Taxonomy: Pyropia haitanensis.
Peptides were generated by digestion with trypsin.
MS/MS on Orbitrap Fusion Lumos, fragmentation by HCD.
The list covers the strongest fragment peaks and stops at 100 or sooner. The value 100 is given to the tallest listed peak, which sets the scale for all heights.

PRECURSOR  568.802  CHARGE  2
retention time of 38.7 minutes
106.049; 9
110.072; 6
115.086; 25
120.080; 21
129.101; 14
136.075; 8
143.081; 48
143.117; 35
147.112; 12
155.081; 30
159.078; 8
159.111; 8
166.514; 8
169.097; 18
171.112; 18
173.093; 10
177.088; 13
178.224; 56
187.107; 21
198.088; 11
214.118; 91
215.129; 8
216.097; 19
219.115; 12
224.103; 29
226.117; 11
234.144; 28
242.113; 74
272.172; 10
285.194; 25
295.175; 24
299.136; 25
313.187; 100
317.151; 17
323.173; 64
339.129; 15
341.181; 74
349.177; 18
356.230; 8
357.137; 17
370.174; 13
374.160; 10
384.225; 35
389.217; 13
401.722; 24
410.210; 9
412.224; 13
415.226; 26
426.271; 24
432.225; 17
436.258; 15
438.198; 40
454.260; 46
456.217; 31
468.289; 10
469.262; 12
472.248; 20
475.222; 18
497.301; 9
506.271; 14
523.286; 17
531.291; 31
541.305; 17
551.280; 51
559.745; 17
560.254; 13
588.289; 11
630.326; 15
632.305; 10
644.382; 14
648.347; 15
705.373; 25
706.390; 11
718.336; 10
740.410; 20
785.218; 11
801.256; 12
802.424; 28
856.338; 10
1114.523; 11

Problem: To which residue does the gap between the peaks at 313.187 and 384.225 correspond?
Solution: The separation is 71.038, consistent with alanine (A) at residue mass 71.037.

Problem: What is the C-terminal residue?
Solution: Serine (S)

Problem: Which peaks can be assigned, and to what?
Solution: y(1) = 106.049, a(2) = 115.086, imm F = 120.080, b(2) = 143.081, y(2)-H2O = 159.078, y(2) = 177.088, b(3) = 214.118, a(4) = 285.194, b(4)-H2O = 295.175, b(4) = 313.187, a(5) = 356.230, y(4)-H2O = 374.160, b(5) = 384.225, int. AVAF = 389.217, y(5)-H2O = 475.222, b(6) = 531.291, y(6)-H2O = 588.289, b(7) = 644.382

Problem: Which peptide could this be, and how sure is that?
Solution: AAAVAFITNTAS
Conf.: confident

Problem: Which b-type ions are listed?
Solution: b2, b3, b4, b5, b6 and b7.

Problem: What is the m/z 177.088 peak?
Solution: At m/z 177.088 the ion is y(2), which denotes the last 2 residues (AS), charge 1+.